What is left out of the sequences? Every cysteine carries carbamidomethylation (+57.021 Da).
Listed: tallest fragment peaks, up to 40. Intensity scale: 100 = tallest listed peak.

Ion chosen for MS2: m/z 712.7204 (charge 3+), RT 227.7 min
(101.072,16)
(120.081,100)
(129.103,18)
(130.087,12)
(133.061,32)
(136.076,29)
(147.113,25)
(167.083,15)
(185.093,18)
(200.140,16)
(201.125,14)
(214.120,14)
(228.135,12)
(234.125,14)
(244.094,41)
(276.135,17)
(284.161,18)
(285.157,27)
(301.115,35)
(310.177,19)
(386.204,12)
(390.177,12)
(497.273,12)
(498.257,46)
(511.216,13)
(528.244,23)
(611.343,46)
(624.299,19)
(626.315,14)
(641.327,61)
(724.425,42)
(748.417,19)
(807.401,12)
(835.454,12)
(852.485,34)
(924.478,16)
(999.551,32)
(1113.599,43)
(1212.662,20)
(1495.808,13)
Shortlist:
#1 DQGLNIPSVVNFQIISTYK (confident)
Calculated monoisotopic mass: 2135.1263 Da
Mass error: +6.1 ppm
Intensity explained: 93%
Bond coverage: 13 of 18
Source protein: Zinc finger CCCH-type antiviral protein 1-like (ZC3HAV1L, Q96H79)
Peak annotations: 147.113 is y1, 310.177 is y2, 498.257 is y4, 611.343 is y5, 724.425 is y6, 852.485 is y7, 999.551 is y8, 1113.599 is y9, 1212.662 is y10, 1495.808 is y13, 748.417 is y13++, 244.094 is b2, 301.115 is b3, 528.244 is b5, 641.327 is b6, 924.478 is b9, 129.103 is y1-H2O, 130.087 is y1-NH3, 835.454 is y7-NH3, 511.216 is b5-NH3, 624.299 is b6-NH3, 807.401 is b8-H2O, 167.083 is internal PS-H2O, 185.093 is internal PS, 200.140 is internal LN-CO, 201.125 is internal IS, 214.120 is internal VN, 228.135 is internal LN, 276.135 is internal FQ, 284.161 is internal PSV, 285.157 is internal GLN, 390.177 is internal NFQ, 497.273 is internal PSVVN, 101.072 is imm Q, 120.081 is imm F, 136.076 is imm Y

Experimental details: Sample: Homo sapiens. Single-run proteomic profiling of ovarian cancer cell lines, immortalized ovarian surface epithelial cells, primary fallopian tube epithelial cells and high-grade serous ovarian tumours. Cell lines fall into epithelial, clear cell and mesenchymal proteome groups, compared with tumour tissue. Sample details: material: cell line; clinical group: cervical cancer; strain: ME180C13. The technique used to fragment the peptides was HCD.